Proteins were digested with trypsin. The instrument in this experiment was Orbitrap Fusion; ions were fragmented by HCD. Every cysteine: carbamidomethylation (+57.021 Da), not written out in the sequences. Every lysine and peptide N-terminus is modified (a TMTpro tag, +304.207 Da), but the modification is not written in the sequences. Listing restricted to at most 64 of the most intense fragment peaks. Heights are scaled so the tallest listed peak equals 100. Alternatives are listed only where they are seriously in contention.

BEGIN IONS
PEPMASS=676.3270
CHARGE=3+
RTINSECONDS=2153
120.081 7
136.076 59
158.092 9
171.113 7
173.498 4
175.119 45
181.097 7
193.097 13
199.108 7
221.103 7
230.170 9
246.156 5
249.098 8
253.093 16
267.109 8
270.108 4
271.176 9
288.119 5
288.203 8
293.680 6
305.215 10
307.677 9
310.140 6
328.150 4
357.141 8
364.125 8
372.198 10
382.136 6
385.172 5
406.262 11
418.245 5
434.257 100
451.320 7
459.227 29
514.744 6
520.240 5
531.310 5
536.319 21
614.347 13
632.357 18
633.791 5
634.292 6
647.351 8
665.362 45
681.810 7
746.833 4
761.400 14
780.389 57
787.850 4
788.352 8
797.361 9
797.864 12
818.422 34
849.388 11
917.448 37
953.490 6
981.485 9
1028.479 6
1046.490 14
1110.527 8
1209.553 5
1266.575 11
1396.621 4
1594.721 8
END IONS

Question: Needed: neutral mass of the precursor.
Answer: Neutral mass: 2025.959 Da; formula: (m/z − 1.00728) × 3.

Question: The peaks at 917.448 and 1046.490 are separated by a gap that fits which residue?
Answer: The observed gap, 129.042, agrees with the residue mass of glutamate (E), 129.043.

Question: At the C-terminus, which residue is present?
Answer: Arginine, symbol R.

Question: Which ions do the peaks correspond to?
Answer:
m/z 120.081: immonium F
m/z 136.076: immonium Y
m/z 158.092: y1-NH3+
m/z 171.113: internal PT-CO
m/z 175.119: y1+
m/z 181.097: internal PT-H2O
m/z 199.108: internal PT
m/z 249.098: internal EH-H2O
m/z 253.093: internal HD
m/z 267.109: internal EH
m/z 270.108: internal TEG-H2O
m/z 271.176: y2-NH3+
m/z 288.119: internal TEG
m/z 288.203: y2+
m/z 305.215: tag ion
m/z 310.140: internal PTE-H2O
m/z 328.150: internal PTE
m/z 364.125: internal EHD-H2O
m/z 382.136: internal EHD
m/z 385.172: internal PTEG
m/z 406.262: a1+
m/z 418.245: y3-NH3+
m/z 434.257: b1+
m/z 459.227: y7++
m/z 514.744: y8-H2O++
m/z 531.310: b2+
m/z 536.319: y4+
m/z 614.347: b3-H2O+
m/z 632.357: b3+
m/z 633.791: y10++
m/z 634.292: y10++ 13C
m/z 647.351: y5-H2O+
m/z 665.362: y5+
m/z 681.810: b9++
m/z 761.400: b4+
m/z 780.389: y6+
m/z 787.850: b11-H2O++
m/z 788.352: y13-H2O++
m/z 797.361: y13++
m/z 797.864: y13++ 13C
m/z 818.422: b5+
m/z 917.448: y7+
m/z 953.490: a6+
m/z 981.485: b6+
m/z 1028.479: y8-H2O+
m/z 1046.490: y8+
m/z 1110.527: b7+
m/z 1209.553: y9+
m/z 1266.575: y10+

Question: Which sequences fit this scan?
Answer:
1. EPTEGYEHDETFLR, probability 0.99

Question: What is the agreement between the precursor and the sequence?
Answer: The calculated value is m/z 676.3274, and the resulting error is -0.6 ppm.

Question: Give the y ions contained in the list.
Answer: y1, y2, y4, y5, y6, y7, y8, y9, y10 and y13.

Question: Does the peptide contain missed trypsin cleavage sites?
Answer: No site was missed.

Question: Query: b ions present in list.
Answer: b1, b2, b3, b4, b5, b6, b7 and b9.